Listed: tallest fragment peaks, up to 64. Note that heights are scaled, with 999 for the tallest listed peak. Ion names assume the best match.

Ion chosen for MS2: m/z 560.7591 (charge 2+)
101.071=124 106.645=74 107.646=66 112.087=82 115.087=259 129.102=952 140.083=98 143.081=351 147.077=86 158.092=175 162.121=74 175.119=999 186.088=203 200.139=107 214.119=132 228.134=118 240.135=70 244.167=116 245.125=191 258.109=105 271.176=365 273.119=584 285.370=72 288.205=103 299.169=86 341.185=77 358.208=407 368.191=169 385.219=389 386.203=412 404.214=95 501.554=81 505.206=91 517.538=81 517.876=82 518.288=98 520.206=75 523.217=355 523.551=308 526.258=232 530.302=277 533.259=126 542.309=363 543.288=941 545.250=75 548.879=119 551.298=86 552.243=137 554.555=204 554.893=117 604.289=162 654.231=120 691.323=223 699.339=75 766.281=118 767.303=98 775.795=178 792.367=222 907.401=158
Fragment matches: y1 = 147.077, y3 = 404.214, y4 = 533.259, y5 = 604.289, y6 = 691.323, y7 = 792.367, y8 = 907.401, b2 = 143.081, b3 = 214.119, y2-H2O = 258.109, y3-H2O = 386.203, a2 = 115.087, precursor-NH3++ = 552.243, imm. Q = 101.071
Candidates:
1) AAADTSAEKEQ: secure
Mods: none | Calculated monoisotopic mass: 1119.5044 Da | Intensity explained: 21% | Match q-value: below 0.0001 | Organism: Akkermansia muciniphila | Measured neutral mass: 1119.504 Da

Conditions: Organism of origin: Akkermansia muciniphila ATCC BAA-835. Digested with trypsin. For these measurements the instrument was Orbitrap Exploris 480 and fragmentation was done by HCD.